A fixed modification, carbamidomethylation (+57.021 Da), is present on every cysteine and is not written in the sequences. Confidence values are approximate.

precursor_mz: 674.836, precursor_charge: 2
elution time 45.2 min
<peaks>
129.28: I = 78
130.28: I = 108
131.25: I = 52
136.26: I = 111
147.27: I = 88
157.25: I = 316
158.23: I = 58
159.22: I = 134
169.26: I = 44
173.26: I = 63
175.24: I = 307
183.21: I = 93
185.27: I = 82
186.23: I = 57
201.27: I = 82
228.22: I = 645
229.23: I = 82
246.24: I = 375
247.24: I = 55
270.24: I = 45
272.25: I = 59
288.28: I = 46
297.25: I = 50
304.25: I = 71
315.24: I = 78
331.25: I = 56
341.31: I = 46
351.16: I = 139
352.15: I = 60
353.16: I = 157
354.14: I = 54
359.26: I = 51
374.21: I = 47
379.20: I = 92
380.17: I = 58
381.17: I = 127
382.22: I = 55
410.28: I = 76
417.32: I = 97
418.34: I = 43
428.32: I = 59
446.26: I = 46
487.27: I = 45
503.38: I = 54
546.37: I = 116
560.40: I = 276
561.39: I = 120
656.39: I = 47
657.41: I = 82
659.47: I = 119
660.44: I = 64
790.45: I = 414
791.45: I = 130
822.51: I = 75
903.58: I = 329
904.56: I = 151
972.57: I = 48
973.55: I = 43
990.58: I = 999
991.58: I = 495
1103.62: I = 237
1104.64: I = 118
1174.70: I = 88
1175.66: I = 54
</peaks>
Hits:
1. SSALSLDEEIER, very high, 99%
Modified residues: none
Monoisotopic mass: 1347.6518 Da
Matched intensity: 64%
Bond coverage: 9 of 11
Source protein: 3-hydroxyacyl-CoA dehydrogenase C-terminal domain-containing protein (Tb10.70.3190, Q38BJ2)
Organism: Trypanosoma brucei
Residues the ladder does not order: D7-E8
Matched peaks:
147.27 → a2
157.25 → y1-H2O or b2-H2O
175.24 → y1
228.22 → b3-H2O
246.24 → b3
304.25 → y2
331.25 → a4
341.31 → b4-H2O
359.26 → b4
417.32 → y3
428.32 → b5-H2O
446.26 → b5
546.37 → y4
656.39 → b7-H2O
657.41 → y5-H2O
790.45 → y6
791.45 → y6 iso1
903.58 → y7
904.56 → y7 iso1
972.57 → y8-H2O
990.58 → y8
991.58 → y8 iso1
1103.62 → y9
1104.64 → y9 iso1
1174.70 → y10
1175.66 → y10 iso1

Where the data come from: Derived from Trypanosoma brucei. The sample: strain: procyclic form 29-13; material: mitochondrial extract; extract: streptavidin pulldown of biotinylated proteins; genotype: RESC8-TurboID, RESC14 RNAi. enzyme=trypsin. Mass spectrometer: Orbitrap Fusion Lumos. Fragmentation method: HCD. Fragment m/z values are accurate only to about 0.5.